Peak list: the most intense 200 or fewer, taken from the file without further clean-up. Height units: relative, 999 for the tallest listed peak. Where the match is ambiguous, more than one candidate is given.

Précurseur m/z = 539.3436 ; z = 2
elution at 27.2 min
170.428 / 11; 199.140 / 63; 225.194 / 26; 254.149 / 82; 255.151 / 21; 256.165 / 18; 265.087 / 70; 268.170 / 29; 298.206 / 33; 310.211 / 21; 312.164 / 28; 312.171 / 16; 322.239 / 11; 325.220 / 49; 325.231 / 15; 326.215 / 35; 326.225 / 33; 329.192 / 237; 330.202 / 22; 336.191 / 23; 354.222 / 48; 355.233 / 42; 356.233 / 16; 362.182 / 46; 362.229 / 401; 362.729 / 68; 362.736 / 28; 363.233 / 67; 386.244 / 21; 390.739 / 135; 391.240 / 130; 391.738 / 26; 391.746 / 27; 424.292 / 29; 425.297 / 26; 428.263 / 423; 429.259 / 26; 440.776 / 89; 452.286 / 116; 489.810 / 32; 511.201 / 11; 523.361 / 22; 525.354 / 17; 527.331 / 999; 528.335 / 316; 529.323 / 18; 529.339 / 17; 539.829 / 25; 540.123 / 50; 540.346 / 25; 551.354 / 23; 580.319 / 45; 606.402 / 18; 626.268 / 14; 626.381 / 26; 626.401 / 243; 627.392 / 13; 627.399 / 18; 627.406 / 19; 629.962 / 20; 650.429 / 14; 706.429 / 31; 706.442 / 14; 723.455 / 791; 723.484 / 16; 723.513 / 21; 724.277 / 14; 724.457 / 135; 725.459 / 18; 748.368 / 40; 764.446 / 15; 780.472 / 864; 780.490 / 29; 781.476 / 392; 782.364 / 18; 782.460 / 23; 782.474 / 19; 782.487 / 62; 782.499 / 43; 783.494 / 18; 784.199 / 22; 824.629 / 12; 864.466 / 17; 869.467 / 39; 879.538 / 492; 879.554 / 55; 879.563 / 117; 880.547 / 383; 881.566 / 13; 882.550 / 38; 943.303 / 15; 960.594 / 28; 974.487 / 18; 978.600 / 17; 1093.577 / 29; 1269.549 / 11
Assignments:
329.192: y3
428.263: y4
527.331: y5
626.401: y6
723.455: y7
362.229: y7^2
780.472: y8
390.739: y8^2
879.538: y9
978.600: y10
489.810: y10^2
199.140: b2
355.233: b4
452.286: b5
551.354: b6
650.429: b7
312.164: y3-NH3
706.429: y7-NH3
424.292: a5
523.361: a6
254.149: internal VGP
256.165: internal VVG
255.151: internal VGP isotope
356.233: b4 isotope
362.729: y7^2 isotope
391.240: y8^2 isotope
391.738: y8^2 2nd isotope
528.335: y5 isotope
529.339: y5 2nd isotope
627.399: y6 isotope
627.406: y6 isotope
781.476: y8 isotope
782.474: y8 2nd isotope
880.547: y9 isotope
Likeliest peptide: VVVGPVVVPRG 99%
Modified residues: none | Chemical formula: C50H88N14O12 | Error: +1.9 ppm | Matched intensity: 77% | Cleavages seen: 8 of 10 | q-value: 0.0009 | Source protein: Alpha-2-HS-glycoprotein (Ahsg, P29699) | Residues: 280-290 | Organism: Mus musculus | Measured neutral mass: 1076.673 Da | Order taken from the database: P9-G11

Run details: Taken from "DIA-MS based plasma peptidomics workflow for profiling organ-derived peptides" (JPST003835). The specimen is from Mus musculus. The sample: material: plasma; extract: endogenous peptide extract. These peptides were analyzed without prior protease digestion. Run on timsTOF HT.